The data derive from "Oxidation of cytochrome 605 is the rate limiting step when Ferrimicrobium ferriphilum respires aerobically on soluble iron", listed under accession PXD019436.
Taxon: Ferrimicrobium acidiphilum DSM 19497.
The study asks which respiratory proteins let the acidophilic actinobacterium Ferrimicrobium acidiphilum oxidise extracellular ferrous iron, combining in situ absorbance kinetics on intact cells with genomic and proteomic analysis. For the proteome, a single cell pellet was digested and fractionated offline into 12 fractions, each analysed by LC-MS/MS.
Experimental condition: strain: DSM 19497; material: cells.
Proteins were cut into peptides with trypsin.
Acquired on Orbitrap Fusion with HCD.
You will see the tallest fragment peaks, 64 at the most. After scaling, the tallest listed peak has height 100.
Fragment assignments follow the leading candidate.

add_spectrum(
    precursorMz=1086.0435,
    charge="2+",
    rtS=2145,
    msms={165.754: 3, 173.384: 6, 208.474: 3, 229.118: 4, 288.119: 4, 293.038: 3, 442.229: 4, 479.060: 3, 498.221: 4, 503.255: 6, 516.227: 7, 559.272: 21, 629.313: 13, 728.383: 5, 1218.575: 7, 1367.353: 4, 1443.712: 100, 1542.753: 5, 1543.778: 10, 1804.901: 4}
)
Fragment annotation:
229.118	int(EV)
288.119	b3
498.221	b5-18
503.255	y5
516.227	b5
629.313	b6
728.383	b7
1218.575	y12
1443.712	y14
1542.753	y15
Best candidate: SAEVELVPQSTLAIDDAGEAR (90%)
PTMs: none; Calculated mass: 2170.0754 Da; Bonds covered: 6 of 20; Source protein: Probable transcriptional regulatory protein FEAC_02710 (FEAC_02710, A0A0D8FY58); Location: 195-215; Neutral mass: 2170.072 Da; Order taken from the database: S1-E3, V4-E5, P8-Q9, S10-D16, A17-R21